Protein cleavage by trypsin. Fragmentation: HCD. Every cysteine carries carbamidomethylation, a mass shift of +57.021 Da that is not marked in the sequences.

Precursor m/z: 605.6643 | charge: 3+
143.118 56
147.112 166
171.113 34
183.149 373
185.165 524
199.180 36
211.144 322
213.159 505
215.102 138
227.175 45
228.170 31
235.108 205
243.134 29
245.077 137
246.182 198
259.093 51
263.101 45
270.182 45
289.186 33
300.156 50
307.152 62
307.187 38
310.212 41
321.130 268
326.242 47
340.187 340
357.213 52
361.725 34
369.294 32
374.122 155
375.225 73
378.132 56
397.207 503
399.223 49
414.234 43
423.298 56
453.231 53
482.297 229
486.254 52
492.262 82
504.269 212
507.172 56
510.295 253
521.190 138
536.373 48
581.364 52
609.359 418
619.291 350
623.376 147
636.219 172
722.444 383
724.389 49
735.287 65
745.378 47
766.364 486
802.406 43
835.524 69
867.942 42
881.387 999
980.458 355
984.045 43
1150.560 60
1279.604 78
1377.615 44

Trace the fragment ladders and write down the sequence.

For precursor m/z 605.6643 and charge 3+: neutral mass 1813.971 Da.

y ions, from the C-terminus, starting at water plus a proton (19.018):
y1 147.112: +128.094 = K
y2 246.182: +99.070 = V
y3 375.225: +129.043 = E
y4 504.269: +129.044 = E
y5 619.291: +115.022 = D
y6 766.364: +147.073 = F
y7 881.387: +115.023 = D
y8 980.458: +99.071 = V
y10 1150.560: +170.102 = a gap (could be A + V, or G + L/I, in either order)
y11 1279.604: +129.044 = E
Step from the last y ion to MH+: 535.37 = an unassigned stretch

b-ion series, N-terminus onward, starting at 1.007 (a proton):
b2 213.159: +212.152 = a gap (could be L/I + V, in either order)
b3 326.242: +113.083 = L/I
b4 423.298: +97.056 = P
b5 536.373: +113.075 = L/I
b? 722.444: +186.071 = a gap (could be W, or A + D, or E + G, in either order)
b? 835.524: +113.080 = L/I

Given the precursor mass, the b ion at 722.444 and the y ion at 1150.560 break bonds that are 57.02 apart: G

Together the steps give [212.152]LPLEGLVDFDEEVK, with each open stretch written as its mass. Each L may be isoleucine.

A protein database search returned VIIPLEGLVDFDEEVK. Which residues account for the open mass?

212.152 = VI (calculated 212.152)
The whole peptide comes to 1813.971 Da, against 1813.971 measured.

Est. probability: 99%
Peak labels: 147.112 -> y1 | 246.182 -> y2 | 375.225 -> y3 | 504.269 -> y4 | 619.291 -> y5 | 766.364 -> y6 | 881.387 -> y7 | 980.458 -> y8 | 1150.560 -> y10 | 1279.604 -> y11 | 745.378 -> y13²⁺ | 213.159 -> b2 | 326.242 -> b3 | 423.298 -> b4 | 536.373 -> b5 | 722.444 -> b7 | 835.524 -> b8 | 228.170 -> y2-H2O | 357.213 -> y3-H2O | 486.254 -> y4-H2O | 185.165 -> a2 | 143.118 -> internal GL-CO | 171.113 -> internal GL | 183.149 -> internal IP-CO | 199.180 -> internal II-CO | 211.144 -> internal IP | 215.102 -> internal VD | 227.175 -> internal II | 235.108 -> internal DF-CO | 243.134 -> internal LE | 245.077 -> internal DE | 259.093 -> internal EE | 263.101 -> internal DF | 270.182 -> internal GLV | 300.156 -> internal LEG | 340.187 -> internal PLE | 374.122 -> internal DEE | 378.132 -> internal DFD | 397.207 -> internal PLEG | 399.223 -> internal EGLV | 507.172 -> internal DFDE | 510.295 -> internal PLEGL | 521.190 -> internal FDEE | 609.359 -> internal PLEGLV